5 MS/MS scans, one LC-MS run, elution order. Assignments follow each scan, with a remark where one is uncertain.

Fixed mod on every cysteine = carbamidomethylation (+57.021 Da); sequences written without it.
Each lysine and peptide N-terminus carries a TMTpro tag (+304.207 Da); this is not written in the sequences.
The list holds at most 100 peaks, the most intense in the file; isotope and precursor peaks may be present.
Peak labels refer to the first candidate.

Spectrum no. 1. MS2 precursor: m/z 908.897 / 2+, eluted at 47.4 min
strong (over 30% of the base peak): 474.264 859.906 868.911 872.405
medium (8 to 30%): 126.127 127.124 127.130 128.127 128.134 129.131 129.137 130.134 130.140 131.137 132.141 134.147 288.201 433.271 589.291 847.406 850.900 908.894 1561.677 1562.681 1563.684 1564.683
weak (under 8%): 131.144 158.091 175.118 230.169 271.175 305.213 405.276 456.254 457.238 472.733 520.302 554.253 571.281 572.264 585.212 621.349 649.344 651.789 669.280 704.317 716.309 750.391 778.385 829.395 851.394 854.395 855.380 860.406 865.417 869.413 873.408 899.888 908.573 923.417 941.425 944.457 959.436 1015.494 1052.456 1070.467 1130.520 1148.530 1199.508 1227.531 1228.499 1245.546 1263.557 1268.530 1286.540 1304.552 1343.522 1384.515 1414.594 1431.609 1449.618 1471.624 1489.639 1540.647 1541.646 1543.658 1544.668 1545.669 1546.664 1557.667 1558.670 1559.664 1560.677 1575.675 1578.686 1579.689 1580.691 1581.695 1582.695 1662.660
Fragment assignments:
mz,ion
175.118,y1
288.201,y2
474.264,y4
589.291,y5
704.317,y6
872.405,y8
1384.515,y12
433.271,b1
520.302,b2
649.344,b3
778.385,b4
1228.499,b8
1343.522,b9
158.091,y1-NH3
271.175,y2-NH3
456.254,y4-H2O
457.238,y4-NH3
571.281,y5-H2O
572.264,y5-NH3
854.395,y8-H2O
855.380,y8-NH3
941.425,y9-H3PO4
1070.467,y10-H3PO4
1199.508,y11-H3PO4
1286.540,y12-H3PO4
847.406,b5-H3PO4
944.457,b6-H3PO4
1015.494,b7-H3PO4
1130.520,b8-H3PO4
1245.546,b9-H3PO4
1431.609,b11-H3PO4
405.276,a1
621.349,a3
750.391,a4
859.906,parent-H3PO4^2
899.888,parent-H2O^2
908.894,parent^2
585.212,int(PADDGE)
305.213,intact tag
126.127,tag reporter
127.124,tag reporter
127.130,tag reporter
128.127,tag reporter
128.134,tag reporter
129.131,tag reporter
129.137,tag reporter
130.134,tag reporter
130.140,tag reporter
131.137,tag reporter
131.144,tag reporter
132.141,tag reporter
134.147,tag reporter
860.406,parent-H3PO4^2 M+1
873.408,y8 M+1
Best match: QSEES[+79.9663]PADDGELR
ID confidence: confident, 99%

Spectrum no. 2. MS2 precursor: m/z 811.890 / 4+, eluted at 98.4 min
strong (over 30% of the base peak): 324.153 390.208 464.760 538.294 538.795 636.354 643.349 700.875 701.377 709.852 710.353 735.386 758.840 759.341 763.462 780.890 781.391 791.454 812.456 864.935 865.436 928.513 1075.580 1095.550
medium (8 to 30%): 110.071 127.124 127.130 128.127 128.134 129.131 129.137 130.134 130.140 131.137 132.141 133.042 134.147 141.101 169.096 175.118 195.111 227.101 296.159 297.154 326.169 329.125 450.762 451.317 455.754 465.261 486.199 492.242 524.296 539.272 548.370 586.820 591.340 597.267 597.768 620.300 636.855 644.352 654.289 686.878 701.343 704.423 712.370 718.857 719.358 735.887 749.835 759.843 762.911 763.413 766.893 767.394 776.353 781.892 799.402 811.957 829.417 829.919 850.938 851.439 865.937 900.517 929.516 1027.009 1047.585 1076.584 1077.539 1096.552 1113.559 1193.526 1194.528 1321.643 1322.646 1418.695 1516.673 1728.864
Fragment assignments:
mz,ion
175.118,y1
390.208,y3
643.349,y6
1193.526,y11
597.267,y11^2
1516.673,y14
758.840,y14^2
591.340,b3
704.423,b4
791.454,b5
928.513,b6
464.760,b6^2
1075.580,b7
538.294,b7^2
586.820,b8^2
636.354,b9^2
700.875,b10^2
780.890,b11^2
829.417,b12^2
1728.864,b13
864.935,b13^2
712.370,y7-H3PO4
799.402,y8-H3PO4
1095.550,y11-H3PO4
1321.643,y13-H3PO4
1418.695,y14-H3PO4
709.852,y14-H3PO4^2
749.835,y14-H2O^2
455.754,b6-H2O^2
763.462,a5
900.517,a6
1047.585,a7
141.101,int(PA-CO)
169.096,int(PA)
195.111,int(PP)
227.101,int(PE)
297.154,int(PAQ)
324.153,int(PPE)
326.169,int(PVE)
329.125,int(CPA)
486.199,int(PVEC)
492.242,int(PAPPE)
620.300,int(PPEPAQ)
654.289,int(PVECPA)
110.071,imm. H
133.042,imm. C(cam)
127.124,tag reporter
127.130,tag reporter
128.127,tag reporter
128.134,tag reporter
129.131,tag reporter
129.137,tag reporter
130.134,tag reporter
130.140,tag reporter
131.137,tag reporter
132.141,tag reporter
134.147,tag reporter
465.261,b6^2 M+1
538.795,b7^2 M+1
597.768,y11^2 M+1
636.855,b9^2 M+1
644.352,y6 M+1
701.377,b10^2 M+1
710.353,y14-H3PO4^2 M+1
759.341,y14^2 M+1
759.843,y14^2 M+2
781.391,b11^2 M+1
781.892,b11^2 M+2
829.919,b12^2 M+1
865.436,b13^2 M+1
865.937,b13^2 M+2
929.516,b6 M+1
1076.584,b7 M+1
1096.552,y11-H3PO4 M+1
1194.528,y11 M+1
1322.646,y13-H3PO4 M+1
Best match: ANTLSHFPVECPAPPEPAQSS[+79.9663]PGVSQR
ID confidence: fairly confident, 90%
Runners-up: ANTLSHFPVECPAPPEPAQS[+79.9663]SPGVSQR (doubtful, 5%)
Positional isomers that this scan does not fully resolve.

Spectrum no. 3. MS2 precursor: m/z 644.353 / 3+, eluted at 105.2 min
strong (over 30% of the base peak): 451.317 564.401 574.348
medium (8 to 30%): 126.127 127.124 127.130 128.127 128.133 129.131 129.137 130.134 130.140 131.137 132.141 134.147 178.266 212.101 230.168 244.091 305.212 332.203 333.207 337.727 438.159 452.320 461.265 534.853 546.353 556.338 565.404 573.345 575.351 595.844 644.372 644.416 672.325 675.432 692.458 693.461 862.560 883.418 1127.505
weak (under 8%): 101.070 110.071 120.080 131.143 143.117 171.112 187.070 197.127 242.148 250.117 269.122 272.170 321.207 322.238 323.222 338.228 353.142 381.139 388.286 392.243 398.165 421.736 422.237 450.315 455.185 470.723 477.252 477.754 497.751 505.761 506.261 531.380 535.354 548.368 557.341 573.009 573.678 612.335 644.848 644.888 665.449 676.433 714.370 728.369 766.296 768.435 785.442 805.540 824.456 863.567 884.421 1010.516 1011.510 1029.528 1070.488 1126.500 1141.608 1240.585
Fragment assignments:
mz,ion
451.317,y1
564.401,y2
692.458,y3
805.540,y4
862.560,y5
392.243,b1
672.325,b3
883.418,b5
1126.500,b8
675.432,y3-NH3
461.265,b2-H3PO4
574.348,b3-H3PO4
785.442,b5-H3PO4
1141.608,b9-H3PO4
143.117,int(GL-CO)
171.112,int(GL)
187.070,int(GE)
212.101,int(PN)
242.148,int(LQ)
244.091,int(GEG)
269.122,int(PNG)
398.165,int(PNGE)
455.185,int(PNGEG)
101.070,imm. Q
305.212,intact tag
126.127,tag reporter
127.124,tag reporter
127.130,tag reporter
128.127,tag reporter
128.133,tag reporter
129.131,tag reporter
129.137,tag reporter
130.134,tag reporter
130.140,tag reporter
131.137,tag reporter
131.143,tag reporter
132.141,tag reporter
134.147,tag reporter
452.320,y1 M+1
565.404,y2 M+1
575.351,b3-H3PO4 M+1
676.433,y3-NH3 M+1
693.461,y3 M+1
863.567,y5 M+1
884.421,b5 M+1
1127.505,b8 M+1
Best match: SS[+79.9663]LPNGEGLQLK
ID confidence: confident, 98%

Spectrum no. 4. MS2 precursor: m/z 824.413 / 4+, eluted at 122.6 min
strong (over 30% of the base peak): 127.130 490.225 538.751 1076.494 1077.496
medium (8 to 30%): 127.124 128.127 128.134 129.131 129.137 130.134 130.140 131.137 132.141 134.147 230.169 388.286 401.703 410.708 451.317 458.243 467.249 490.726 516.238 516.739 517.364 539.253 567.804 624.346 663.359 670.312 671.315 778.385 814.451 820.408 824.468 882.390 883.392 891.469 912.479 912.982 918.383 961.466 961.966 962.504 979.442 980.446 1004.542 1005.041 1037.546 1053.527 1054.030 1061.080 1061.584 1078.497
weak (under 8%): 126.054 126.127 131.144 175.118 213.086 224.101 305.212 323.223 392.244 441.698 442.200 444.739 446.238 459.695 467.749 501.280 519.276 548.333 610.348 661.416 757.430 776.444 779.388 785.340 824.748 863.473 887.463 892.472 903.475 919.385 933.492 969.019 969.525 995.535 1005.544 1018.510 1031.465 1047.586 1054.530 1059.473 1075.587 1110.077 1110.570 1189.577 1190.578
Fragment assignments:
mz,ion
175.118,y1
670.312,y6
785.340,y7
882.390,y8
441.698,y8^2
979.442,y9
490.225,y9^2
1076.494,y10
538.751,y10^2
1189.577,y11
392.244,b1
918.383,b6
1031.465,b7
961.466,b12^2
1053.527,b14^2
1110.077,b15^2
1059.473,y10-NH3
820.408,b6-H3PO4
933.492,b7-H3PO4
912.479,b12-H3PO4^2
969.019,b13-H3PO4^2
1004.542,b14-H3PO4^2
1061.080,b15-H3PO4^2
213.086,int(PD)
548.333,int(DK)
661.416,int(LDK)
663.359,int(DKD)
776.444,int(LDKD)
778.385,int(DKDD)
305.212,intact tag
126.127,tag reporter
127.124,tag reporter
127.130,tag reporter
128.127,tag reporter
128.134,tag reporter
129.131,tag reporter
129.137,tag reporter
130.134,tag reporter
130.140,tag reporter
131.137,tag reporter
131.144,tag reporter
132.141,tag reporter
134.147,tag reporter
442.200,y8^2 M+1
490.726,y9^2 M+1
539.253,y10^2 M+1
671.315,y6 M+1
779.388,int(DKDD) M+1
883.392,y8 M+1
912.982,b12-H3PO4^2 M+1
919.385,b6 M+1
961.966,b12^2 M+1
969.525,b13-H3PO4^2 M+1
980.446,y9 M+1
1005.041,b14-H3PO4^2 M+1
1005.544,b14-H3PO4^2 M+2
1054.030,b14^2 M+1
1054.530,b14^2 M+2
1061.584,b15-H3PO4^2 M+1
1077.496,y10 M+1
1078.497,y10 M+2
1110.570,b15^2 M+1
1190.578,y11 M+1
Best match: SSS[+79.9663]TGNLLDKDDLALPPPDYGTSSR
ID confidence: leaning, 70%
Runners-up: SSST[+79.9663]GNLLDKDDLALPPPDYGTSSR (doubtful, 20%); SS[+79.9663]STGNLLDKDDLALPPPDYGTSSR (doubtful, 10%)
Positional isomers that this scan does not fully resolve.

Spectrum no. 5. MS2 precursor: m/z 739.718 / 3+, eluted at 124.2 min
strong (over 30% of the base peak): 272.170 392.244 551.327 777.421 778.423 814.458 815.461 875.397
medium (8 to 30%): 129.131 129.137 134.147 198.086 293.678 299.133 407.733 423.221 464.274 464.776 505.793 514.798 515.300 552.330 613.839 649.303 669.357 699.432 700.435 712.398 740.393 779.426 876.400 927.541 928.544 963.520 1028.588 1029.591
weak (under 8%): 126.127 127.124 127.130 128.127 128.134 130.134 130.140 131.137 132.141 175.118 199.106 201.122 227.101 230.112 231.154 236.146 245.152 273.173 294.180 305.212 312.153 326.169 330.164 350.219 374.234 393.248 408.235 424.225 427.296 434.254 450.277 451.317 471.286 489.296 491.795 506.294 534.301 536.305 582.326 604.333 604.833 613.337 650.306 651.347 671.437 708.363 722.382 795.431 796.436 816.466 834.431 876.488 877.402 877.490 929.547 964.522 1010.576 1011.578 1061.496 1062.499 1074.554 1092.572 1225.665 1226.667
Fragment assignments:
mz,ion
175.118,y1
272.170,y2
649.303,y5
875.397,y7
1061.496,y9
392.244,b1
489.296,b2
699.432,b4
814.458,b5
927.541,b6
1028.588,b7
551.327,y5-H3PO4
777.421,y7-H3PO4
876.488,y8-H3PO4
963.520,y9-H3PO4
471.286,b2-H2O
1010.576,b7-H2O
1225.665,b9-H2O
671.437,a4
199.106,int(PE-CO)
227.101,int(PE)
230.112,int(TQ)
312.153,int(DLT-H2O)
326.169,int(PID)
330.164,int(DLT)
423.221,int(PPID)
536.305,int(PPIDL)
305.212,intact tag
126.127,tag reporter
127.124,tag reporter
127.130,tag reporter
128.127,tag reporter
128.134,tag reporter
129.131,tag reporter
129.137,tag reporter
130.134,tag reporter
130.140,tag reporter
131.137,tag reporter
132.141,tag reporter
134.147,tag reporter
273.173,y2 M+1
393.248,b1 M+1
424.225,int(PPID) M+1
552.330,y5-H3PO4 M+1
650.306,y5 M+1
700.435,b4 M+1
778.423,y7-H3PO4 M+1
779.426,y7-H3PO4 M+2
815.461,b5 M+1
816.466,b5 M+2
876.400,y7 M+1
877.402,y7 M+2
877.490,y8-H3PO4 M+1
928.544,b6 M+1
929.547,b6 M+2
964.522,y9-H3PO4 M+1
1011.578,b7-H2O M+1
1029.591,b7 M+1
1062.499,y9 M+1
1226.667,b9-H2O M+1
Best match: SPPIDLTQSVPEPLS[+79.9663]PR
ID confidence: confident, 99%

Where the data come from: Experimental condition: fraction: 1. Digestion was done with trypsin. The fragments were produced by HCD.